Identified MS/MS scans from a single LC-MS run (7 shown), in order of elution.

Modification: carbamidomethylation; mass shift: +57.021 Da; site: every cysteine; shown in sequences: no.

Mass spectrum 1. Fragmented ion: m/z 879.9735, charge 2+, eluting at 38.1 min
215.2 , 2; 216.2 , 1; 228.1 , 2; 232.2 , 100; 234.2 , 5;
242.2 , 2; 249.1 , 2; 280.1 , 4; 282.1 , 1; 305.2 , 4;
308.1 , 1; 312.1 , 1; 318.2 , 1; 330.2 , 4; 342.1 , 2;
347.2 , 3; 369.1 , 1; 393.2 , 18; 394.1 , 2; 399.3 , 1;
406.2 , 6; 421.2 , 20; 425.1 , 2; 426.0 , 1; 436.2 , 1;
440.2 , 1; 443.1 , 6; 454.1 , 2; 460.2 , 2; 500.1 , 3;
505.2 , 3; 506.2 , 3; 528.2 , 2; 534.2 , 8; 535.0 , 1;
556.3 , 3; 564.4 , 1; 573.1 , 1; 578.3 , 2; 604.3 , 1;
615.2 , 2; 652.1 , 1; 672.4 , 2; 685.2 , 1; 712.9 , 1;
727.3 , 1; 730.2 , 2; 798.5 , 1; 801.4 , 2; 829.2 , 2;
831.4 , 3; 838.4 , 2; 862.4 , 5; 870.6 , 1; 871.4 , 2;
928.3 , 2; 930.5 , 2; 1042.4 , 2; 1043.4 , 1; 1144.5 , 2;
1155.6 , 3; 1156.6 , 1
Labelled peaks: 406.2 [y4], 234.2 [y2], 305.2 [y3], 505.2 [y5], 500.1 [a5], 1155.6 [b12], 831.4 [y9], 930.5 [y10], 829.2 [b8], 1156.6 [b12 isotope]
Suggested sequence: YLGGHSDVVGGLVVTASK
Probability: 99%
Modified residues: none
Calculated monoisotopic mass: 1757.9312 Da

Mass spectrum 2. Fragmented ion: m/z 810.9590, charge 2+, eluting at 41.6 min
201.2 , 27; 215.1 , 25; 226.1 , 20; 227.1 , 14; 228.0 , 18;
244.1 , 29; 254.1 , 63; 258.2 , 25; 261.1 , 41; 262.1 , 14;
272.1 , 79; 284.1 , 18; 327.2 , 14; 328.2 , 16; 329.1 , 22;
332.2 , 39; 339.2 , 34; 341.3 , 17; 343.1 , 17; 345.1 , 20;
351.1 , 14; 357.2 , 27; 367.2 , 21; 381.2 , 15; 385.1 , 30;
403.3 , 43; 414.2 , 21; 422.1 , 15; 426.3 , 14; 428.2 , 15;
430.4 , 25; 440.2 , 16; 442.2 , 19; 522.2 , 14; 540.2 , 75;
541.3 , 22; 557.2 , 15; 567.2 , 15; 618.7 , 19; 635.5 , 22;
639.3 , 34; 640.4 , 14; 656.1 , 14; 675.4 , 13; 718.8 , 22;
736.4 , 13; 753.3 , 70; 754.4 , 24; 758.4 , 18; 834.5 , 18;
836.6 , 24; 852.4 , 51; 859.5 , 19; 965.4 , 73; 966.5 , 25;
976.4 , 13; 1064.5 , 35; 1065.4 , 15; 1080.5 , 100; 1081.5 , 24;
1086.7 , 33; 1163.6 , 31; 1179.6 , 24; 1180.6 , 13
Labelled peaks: 1080.5 [y11], 272.1 [b3], 540.2 [y6], 965.4 [y10], 753.3 [y8], 254.1 [b3-H2O], 852.4 [y9], 403.3 [y5], 261.1 [y3], 332.2 [y4], 639.3 [y7], 385.1 [b4 or y5-H2O], 244.1 [a3 or y3-NH3], 357.2 [a4], 966.5 [y10 isotope], 754.4 [y8 isotope], 1179.6 [y12], 718.8 [y15^2+], 414.2 [a5], 367.2 [b4-H2O], 442.2 [b5], 656.1 [b7], 522.2 [y6-H2O], 640.4 [y7 isotope], 736.4 [y8-NH3], 1180.6 [y12 isotope], 675.4 [y14^2+]
Suggested sequence: LASLGVDLVNVHAAGGK
Probability: 99%
Modified residues: none
Calculated monoisotopic mass: 1619.8995 Da

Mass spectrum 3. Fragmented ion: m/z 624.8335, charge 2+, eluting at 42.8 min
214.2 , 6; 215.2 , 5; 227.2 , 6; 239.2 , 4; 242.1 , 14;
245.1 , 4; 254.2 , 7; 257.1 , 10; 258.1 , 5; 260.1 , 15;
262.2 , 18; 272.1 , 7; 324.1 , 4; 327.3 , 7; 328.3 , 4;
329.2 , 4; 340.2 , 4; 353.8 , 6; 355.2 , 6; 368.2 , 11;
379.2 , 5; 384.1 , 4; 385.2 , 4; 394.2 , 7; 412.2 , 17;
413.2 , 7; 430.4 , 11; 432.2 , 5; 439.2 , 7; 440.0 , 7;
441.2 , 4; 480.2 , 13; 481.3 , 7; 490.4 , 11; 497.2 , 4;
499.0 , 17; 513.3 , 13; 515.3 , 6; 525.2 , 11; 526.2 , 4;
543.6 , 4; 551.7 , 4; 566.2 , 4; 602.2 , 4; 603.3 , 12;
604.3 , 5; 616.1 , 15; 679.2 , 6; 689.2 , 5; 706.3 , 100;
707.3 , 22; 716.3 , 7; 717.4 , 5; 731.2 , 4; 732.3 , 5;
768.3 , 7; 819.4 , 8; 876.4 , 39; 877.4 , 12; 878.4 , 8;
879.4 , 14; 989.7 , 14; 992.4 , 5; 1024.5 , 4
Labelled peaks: 706.3 [y6], 876.4 [y8], 707.3 [y6 isotope], 412.2 [b5-H2O], 616.1 [p-H2O^2+], 260.1 [b3], 242.1 [b3-H2O], 989.7 [y9], 480.2 [y4], 877.4 [y8 isotope], 525.2 [b6-H2O], 430.4 [b5], 819.4 [y7], 355.2 [b4-H2O], 689.2 [y6-NH3], 526.2 [b6-H2O isotope]
Suggested sequence: TGTLGIPEFGTR
Probability: 90%
Modified residues: none
Calculated monoisotopic mass: 1247.6510 Da

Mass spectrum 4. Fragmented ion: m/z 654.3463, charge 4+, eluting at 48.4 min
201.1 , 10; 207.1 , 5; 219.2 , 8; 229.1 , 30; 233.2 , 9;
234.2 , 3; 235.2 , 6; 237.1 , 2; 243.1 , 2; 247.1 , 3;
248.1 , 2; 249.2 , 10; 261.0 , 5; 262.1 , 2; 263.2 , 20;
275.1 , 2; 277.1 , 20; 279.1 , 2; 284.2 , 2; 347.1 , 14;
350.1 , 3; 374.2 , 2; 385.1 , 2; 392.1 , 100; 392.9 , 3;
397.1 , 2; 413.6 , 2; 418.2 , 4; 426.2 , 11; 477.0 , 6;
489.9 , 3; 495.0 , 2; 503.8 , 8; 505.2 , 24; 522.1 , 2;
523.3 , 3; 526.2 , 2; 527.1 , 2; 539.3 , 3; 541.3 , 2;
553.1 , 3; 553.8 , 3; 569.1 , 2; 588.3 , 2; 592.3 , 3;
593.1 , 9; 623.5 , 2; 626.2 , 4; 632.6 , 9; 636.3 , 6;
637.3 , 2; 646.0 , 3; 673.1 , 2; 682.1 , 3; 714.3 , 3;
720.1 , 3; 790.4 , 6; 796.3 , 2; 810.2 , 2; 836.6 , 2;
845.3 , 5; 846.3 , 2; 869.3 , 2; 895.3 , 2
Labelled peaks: 229.1 [b2-H2O or b4^2+], 632.6 [y11^2+], 219.2 [a2], 247.1 [b2], 284.2 [y2]
Suggested sequence: FVPLGKNEMVHVPDGIAHFLEHK
Probability: 99%
Modified residues: none
Calculated monoisotopic mass: 2613.3526 Da

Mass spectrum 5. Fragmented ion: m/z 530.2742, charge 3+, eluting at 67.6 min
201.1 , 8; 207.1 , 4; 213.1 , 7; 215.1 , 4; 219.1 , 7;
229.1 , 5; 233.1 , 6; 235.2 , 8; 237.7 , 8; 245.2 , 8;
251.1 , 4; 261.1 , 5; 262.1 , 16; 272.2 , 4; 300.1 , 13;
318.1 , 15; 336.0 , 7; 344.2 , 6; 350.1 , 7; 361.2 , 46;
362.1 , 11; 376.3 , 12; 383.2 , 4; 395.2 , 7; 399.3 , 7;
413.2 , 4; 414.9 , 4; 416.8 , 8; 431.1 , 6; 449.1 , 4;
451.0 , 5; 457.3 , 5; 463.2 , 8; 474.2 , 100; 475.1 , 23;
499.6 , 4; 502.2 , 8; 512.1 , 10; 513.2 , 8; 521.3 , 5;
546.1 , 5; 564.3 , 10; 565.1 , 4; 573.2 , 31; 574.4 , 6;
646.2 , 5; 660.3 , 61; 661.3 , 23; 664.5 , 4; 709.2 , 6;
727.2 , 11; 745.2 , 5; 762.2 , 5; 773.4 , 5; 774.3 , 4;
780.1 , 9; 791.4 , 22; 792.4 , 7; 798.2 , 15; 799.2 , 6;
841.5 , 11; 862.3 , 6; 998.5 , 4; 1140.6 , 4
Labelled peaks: 474.2 [y4], 660.3 [y6], 361.2 [y3], 573.2 [y5], 475.1 [y4 isotope], 661.3 [y6 isotope], 791.4 [y7], 262.1 [y2], 798.2 [b7], 318.1 [b3-H2O], 362.1 [y3 isotope], 727.2 [b6], 564.3 [b5], 237.7 [y4^2+], 336.0 [b3], 792.4 [y7 isotope], 799.2 [b7 isotope], 574.4 [y5 isotope], 773.4 [y7-H2O], 1140.6 [y10], 499.6 [b9-H2O^2+], 449.1 [b4], 565.1 [b5 isotope]
Suggested sequence: TSFLDYAMSVIVSR
Probability: 99%
Modified residues: none
Calculated monoisotopic mass: 1587.7967 Da

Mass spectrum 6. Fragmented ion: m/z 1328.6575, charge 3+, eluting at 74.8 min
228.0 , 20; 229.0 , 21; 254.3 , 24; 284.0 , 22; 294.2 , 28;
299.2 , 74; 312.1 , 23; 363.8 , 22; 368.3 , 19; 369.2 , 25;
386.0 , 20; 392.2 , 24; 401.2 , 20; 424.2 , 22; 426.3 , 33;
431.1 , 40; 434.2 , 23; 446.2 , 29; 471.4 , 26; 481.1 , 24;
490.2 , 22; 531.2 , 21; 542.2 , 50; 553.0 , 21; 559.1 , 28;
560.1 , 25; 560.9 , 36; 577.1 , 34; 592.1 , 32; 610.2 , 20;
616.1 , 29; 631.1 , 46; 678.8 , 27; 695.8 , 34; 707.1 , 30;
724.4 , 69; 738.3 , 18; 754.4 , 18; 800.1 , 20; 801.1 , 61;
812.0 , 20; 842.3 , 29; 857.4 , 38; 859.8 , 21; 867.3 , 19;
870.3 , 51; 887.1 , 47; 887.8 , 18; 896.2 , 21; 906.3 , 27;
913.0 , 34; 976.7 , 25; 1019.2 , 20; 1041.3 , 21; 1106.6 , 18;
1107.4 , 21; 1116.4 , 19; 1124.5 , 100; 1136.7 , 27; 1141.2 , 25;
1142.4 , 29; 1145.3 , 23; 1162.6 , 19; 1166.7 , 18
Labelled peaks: 1124.5 [y22^2+], 299.2 [b3], 724.4 [b6], 801.1 [y7], 870.3 [b7-NH3], 887.1 [b7], 631.1 [y5], 431.1 [y3], 577.1 [b5], 707.1 [b6-NH3], 1142.4 [y10], 294.2 [y2], 559.1 [b5-H2O], 1136.7 [y32^3+], 1019.2 [y20^2+], 401.2 [y7^2+], 1116.4 [a10]
Suggested sequence: ANIYDFYSLGFGEPYPISGTHGLGLGDLLDAVAEHFK
Probability: 90%
Modified residues: none
Calculated monoisotopic mass: 3982.9418 Da

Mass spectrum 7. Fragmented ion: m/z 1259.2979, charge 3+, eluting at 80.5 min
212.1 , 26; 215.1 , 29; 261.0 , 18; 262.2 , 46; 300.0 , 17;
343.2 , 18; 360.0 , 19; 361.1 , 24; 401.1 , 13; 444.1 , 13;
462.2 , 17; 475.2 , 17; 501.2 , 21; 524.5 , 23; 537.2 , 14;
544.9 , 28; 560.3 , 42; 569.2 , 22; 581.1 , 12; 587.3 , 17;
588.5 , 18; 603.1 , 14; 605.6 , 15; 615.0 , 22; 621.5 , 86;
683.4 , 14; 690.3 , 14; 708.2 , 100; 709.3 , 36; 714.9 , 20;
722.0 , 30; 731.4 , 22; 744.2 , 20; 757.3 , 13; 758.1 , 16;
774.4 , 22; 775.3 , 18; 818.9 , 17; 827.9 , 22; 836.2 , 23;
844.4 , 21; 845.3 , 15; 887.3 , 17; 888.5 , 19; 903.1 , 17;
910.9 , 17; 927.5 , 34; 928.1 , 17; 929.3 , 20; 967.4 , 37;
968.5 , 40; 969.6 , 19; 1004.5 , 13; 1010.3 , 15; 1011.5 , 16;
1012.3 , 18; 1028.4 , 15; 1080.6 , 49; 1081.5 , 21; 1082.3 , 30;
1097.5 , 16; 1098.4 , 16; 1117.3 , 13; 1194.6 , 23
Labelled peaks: 708.2 [y6], 621.5 [y5], 1080.6 [y9], 262.2 [y2], 967.4 [y8], 709.3 [y6 isotope], 927.5 [y16^2+], 215.1 [b2], 361.1 [y3], 836.2 [y7], 569.2 [b6-H2O], 1081.5 [y9 isotope], 929.3 [b10], 343.2 [y3-H2O], 587.3 [b6], 1097.5 [b12-H2O], 1028.4 [b11], 690.3 [y6-H2O], 757.3 [b8]
Suggested sequence: TLIGDSLGATVSLMTALDYPNMFGNIIMQSPYVDK
Probability: 90%
Modified residues: none
Calculated monoisotopic mass: 3774.8559 Da

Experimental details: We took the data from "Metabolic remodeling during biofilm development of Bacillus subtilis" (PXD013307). Organism: Bacillus subtilis subsp. subtilis NCIB 3610 = ATCC 6051 = DSM 10. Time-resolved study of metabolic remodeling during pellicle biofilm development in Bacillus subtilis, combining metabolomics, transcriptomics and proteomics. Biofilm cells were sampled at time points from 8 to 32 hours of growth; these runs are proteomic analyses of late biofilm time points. Conditions of this sample: strain: NCIB 3610; material: pellicle biofilm cells; time: 28 h. Proteins were proteolysed with trypsin. The fragmentation method was HCD. Fragment masses are of low resolution, good to about 0.5 m/z.